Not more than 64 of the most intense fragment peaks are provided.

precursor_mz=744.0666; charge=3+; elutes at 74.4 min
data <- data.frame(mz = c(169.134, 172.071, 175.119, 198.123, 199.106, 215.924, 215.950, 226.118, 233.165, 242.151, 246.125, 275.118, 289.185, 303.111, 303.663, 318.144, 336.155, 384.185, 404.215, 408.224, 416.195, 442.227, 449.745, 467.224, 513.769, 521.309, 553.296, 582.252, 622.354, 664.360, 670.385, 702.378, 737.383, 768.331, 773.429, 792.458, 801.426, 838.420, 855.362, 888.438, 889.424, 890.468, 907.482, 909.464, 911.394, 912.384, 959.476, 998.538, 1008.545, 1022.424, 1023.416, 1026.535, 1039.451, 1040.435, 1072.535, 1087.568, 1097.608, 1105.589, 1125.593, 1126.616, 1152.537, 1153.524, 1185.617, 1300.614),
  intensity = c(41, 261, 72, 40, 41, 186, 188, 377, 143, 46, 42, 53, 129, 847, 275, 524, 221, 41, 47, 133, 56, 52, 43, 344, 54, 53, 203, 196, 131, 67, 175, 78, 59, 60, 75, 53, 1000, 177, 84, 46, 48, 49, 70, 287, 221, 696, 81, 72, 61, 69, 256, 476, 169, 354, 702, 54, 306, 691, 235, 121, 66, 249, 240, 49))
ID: TADRLLMPQVPTDKFIDAAK
Reliability: almost certain
Modified residues: none | Monoisotopic mass: 2229.1827 Da | Mass error: -2.1 ppm | Explained intensity: 32% | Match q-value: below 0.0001 | Source protein: Branched-chain-amino-acid aminotransferase (IGS65_002285, A0AAX1K3V3) | Precursor neutral mass: 2229.178 Da
Peak assignments:
mz,ion
801.426,b7
1105.589,y10
1026.535,b9
1097.608,a10
1125.593,b10
553.296,y10²⁺
670.385,b6
289.185,y3
702.378,int(PTDKFI)
773.429,a7
998.538,a9
907.482,y8
664.360,y6
1008.545,y9
1087.568,y10-H2O
513.769,b9²⁺
792.458,y7
442.227,int(PTDK)
890.468,y8-NH3
404.215,y4
449.745,b8²⁺
Further peaks fit a co-eluting peptide: NGMIYATDTLNFK (2+), giving b2 172.071, b3 303.111, y3 408.224, b4 416.195, y4 521.309, y5 622.354, y6 737.383, y8 909.464, y10 1185.617

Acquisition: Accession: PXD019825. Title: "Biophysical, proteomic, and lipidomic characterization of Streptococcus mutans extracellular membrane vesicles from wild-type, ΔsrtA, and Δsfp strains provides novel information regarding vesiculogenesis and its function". Species of origin: Streptococcus mutans serotype C. Recorded for this sample: material: cytoplasmic membrane; medium: Terleckyj defined medium; genotype: wild type. Enzyme: trypsin. Source instrument: Q Exactive HF.